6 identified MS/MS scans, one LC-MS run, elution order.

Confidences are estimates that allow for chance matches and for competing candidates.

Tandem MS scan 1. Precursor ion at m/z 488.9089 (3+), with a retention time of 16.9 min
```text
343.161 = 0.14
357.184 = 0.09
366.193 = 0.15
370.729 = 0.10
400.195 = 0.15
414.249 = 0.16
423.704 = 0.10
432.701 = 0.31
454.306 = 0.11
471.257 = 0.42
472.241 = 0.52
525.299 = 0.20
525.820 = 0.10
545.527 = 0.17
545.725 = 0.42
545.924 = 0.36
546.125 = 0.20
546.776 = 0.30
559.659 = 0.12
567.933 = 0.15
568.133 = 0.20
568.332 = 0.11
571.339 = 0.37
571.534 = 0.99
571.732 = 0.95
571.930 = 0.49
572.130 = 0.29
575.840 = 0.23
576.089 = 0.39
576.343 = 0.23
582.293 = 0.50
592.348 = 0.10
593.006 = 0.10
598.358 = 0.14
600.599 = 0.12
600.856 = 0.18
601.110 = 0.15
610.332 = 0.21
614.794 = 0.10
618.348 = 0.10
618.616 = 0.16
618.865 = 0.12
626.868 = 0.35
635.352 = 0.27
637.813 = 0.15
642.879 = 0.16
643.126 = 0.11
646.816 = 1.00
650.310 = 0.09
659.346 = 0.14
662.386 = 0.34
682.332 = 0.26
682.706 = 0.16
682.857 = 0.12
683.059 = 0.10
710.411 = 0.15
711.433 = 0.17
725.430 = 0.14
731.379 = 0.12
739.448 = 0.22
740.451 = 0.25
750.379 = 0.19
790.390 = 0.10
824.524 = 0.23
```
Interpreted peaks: y7^2+ at 423.704 | y9^2+ at 546.776 | y10^2+ at 582.293 | y11-18^2+ at 637.813 | y11^2+ at 646.816 | y12^2+ at 682.332
Ranked matches: {"TAEAFVEEAGRER": 0.90}
Protein's organism: Myxococcus xanthus

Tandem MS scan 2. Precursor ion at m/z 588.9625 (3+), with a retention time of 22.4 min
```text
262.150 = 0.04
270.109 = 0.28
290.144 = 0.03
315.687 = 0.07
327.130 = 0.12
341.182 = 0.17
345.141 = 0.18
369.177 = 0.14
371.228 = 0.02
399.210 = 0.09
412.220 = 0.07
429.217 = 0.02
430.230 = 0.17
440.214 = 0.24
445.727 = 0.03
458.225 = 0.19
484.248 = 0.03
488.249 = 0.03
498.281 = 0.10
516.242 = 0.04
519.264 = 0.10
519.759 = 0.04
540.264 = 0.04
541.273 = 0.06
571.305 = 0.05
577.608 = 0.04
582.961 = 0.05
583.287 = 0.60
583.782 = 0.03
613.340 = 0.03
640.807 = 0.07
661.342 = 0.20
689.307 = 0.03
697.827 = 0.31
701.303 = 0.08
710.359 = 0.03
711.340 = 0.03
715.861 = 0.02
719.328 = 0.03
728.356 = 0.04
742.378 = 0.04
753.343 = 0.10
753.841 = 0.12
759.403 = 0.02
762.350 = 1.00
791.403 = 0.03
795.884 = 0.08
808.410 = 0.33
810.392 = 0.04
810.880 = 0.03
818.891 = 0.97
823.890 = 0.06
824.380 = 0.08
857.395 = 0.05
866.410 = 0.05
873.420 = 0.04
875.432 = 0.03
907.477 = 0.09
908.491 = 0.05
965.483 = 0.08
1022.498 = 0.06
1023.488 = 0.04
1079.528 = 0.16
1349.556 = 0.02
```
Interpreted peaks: y2 at 290.144 | y5^2+ at 315.687 | b3 at 371.228 | y3-17 at 429.217 | y7^2+ at 445.727 | y8^2+ at 519.264 | prec-18^3+ at 582.961 | prec-17^3+ at 583.287 | y9^2+ at 583.782 | y5-17 at 613.340 | y10^2+ at 640.807 | y11-17^2+ at 689.307 | y11^2+ at 697.827 | b6-17 at 711.340 | b6 at 728.356 | y6-17 at 742.378 | y12-18^2+ at 753.343 | y12-17^2+ at 753.841 | y6 at 759.403 | y12^2+ at 762.350 | b13^2+ at 795.884 | y13^2+ at 818.891 | y7-17 at 873.420 | b7 at 875.432
Ranked matches: {"KLENNEFMEALRDR": 0.99}
Protein's organism: Myxococcus xanthus

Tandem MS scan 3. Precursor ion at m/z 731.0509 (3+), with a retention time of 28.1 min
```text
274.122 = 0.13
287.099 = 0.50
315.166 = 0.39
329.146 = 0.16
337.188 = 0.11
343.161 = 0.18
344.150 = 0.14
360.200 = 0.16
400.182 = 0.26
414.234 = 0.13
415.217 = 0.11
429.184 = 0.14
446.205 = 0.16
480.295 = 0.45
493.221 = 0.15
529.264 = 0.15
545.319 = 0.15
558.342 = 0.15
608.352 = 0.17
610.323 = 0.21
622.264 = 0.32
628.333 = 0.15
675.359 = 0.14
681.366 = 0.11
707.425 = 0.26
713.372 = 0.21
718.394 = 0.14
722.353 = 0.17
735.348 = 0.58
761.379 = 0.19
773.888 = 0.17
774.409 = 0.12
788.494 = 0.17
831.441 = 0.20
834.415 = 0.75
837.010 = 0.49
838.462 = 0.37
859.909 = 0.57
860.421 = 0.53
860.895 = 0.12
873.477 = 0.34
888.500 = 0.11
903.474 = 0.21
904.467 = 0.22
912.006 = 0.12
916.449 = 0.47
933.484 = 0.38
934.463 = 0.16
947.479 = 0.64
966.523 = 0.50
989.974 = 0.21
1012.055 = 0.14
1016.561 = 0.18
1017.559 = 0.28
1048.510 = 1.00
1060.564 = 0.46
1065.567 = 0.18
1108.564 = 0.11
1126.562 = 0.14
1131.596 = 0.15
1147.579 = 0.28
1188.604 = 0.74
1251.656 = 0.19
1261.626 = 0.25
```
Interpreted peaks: b4-17 at 429.184 | b4 at 446.205 | y4 at 480.295 | y5 at 608.352 | y6 at 707.425 | b7 at 713.372 | y7 at 838.462 | y16^2+ at 873.477 | y8 at 966.523 | b11-18 at 1108.564 | b11 at 1126.562 | y11 at 1251.656
Ranked matches: {"QLGM[+15.9949]PAVNLDAVQMVQPHVK": 0.90}
Protein's organism: Myxococcus xanthus

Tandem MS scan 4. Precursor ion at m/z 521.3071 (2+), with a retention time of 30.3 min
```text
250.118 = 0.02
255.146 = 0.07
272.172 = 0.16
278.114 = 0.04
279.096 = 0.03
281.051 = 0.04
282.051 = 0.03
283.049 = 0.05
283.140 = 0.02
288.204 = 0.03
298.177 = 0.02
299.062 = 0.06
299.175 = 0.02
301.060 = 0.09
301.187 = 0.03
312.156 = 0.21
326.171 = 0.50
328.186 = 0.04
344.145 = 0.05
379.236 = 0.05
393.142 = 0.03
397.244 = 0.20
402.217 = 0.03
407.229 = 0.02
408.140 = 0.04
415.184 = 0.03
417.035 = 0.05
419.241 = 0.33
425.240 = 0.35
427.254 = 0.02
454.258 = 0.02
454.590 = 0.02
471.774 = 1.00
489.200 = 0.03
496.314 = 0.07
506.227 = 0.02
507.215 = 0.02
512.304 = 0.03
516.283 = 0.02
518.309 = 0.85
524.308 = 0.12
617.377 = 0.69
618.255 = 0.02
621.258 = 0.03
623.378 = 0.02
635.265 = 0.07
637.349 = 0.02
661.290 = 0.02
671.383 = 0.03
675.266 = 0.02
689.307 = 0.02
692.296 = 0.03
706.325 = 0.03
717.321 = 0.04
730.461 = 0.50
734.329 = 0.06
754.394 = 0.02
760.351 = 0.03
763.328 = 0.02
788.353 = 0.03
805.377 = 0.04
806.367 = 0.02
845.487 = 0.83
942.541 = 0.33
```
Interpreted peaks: y2-17 at 255.146 | y2 at 272.172 | b3 at 312.156 | int. PDL at 326.171 | int. DLV at 328.186 | a4 at 397.244 | y3-17 at 402.217 | b4-18 at 407.229 | y3 at 419.241 | b4 at 425.240 | int. DLVV at 427.254 | y8^2+ at 471.774 | a5 at 496.314 | prec-18^2+ at 512.304 | y4 at 518.309 | b5 at 524.308 | y5 at 617.377 | b6 at 623.378 | y6 at 730.461 | y7 at 845.487 | y8 at 942.541
Ranked matches: {"VPDLVVFPR": 0.99}
Protein's organism: Myxococcus xanthus

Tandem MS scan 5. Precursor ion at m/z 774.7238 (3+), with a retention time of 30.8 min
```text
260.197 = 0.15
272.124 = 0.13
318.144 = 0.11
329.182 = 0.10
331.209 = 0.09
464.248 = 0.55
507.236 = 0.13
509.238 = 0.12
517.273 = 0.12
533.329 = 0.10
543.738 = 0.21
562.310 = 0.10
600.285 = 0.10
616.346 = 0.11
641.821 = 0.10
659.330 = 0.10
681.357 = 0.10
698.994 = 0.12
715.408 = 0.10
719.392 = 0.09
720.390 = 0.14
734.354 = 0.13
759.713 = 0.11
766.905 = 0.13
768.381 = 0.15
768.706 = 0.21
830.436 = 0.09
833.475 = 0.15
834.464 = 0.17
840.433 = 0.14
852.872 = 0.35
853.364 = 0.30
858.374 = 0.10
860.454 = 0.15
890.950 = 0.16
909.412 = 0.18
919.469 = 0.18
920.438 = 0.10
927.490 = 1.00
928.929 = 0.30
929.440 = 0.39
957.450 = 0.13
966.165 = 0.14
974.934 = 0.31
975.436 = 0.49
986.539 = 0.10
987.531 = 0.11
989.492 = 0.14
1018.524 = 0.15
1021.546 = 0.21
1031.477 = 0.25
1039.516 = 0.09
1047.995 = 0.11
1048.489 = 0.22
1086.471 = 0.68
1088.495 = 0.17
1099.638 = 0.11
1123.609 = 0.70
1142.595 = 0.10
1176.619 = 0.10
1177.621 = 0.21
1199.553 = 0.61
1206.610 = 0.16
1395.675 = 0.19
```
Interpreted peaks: int. DVG at 272.124 | y3 at 331.209 | y9^2+ at 464.248 | y5 at 517.273 | b9^2+ at 543.738 | y11^2+ at 562.310 | y6 at 616.346 | y7 at 715.408 | y8 at 830.436 | y9 at 927.490 | b9 at 1086.471 | y11 at 1123.609 | b10 at 1199.553 | b12 at 1395.675
Ranked matches: {"ENERAEEVEIPVPDVVADVGR": 0.99}
Protein's organism: Myxococcus xanthus

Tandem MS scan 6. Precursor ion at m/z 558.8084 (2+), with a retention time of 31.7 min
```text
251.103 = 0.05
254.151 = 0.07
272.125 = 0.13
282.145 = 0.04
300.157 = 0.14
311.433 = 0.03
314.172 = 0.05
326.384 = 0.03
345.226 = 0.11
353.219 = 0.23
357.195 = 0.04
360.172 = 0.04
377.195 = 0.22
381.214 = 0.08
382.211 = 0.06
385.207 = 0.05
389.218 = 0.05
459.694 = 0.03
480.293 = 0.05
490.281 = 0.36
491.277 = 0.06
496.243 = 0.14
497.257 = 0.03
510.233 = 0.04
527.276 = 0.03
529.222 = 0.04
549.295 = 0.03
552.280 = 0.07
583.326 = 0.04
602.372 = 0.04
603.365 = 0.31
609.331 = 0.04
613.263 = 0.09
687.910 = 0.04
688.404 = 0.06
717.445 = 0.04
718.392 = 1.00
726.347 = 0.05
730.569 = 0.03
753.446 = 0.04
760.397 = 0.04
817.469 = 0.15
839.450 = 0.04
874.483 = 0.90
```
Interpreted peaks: int. GVD at 272.125 | b3-18 at 282.145 | b3 at 300.157 | y3-17 at 360.172 | y3 at 377.195 | b4-18 at 381.214 | int. LGVD at 385.207 | y4 at 490.281 | b5-18 at 496.243 | y5 at 603.365 | b6-18 at 609.331 | y6 at 718.392 | y7 at 817.469 | y8 at 874.483
Ranked matches: {"ELGVDLLMAR": 0.99}
Protein's organism: Myxococcus xanthus

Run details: The sample under study is from Myxococcus xanthus DK 1622. Sample conditions: strain: DK1622 background; material: cells. The digesting enzyme was trypsin. The instrument in this experiment was Orbitrap Exploris 480; ions were fragmented by HCD.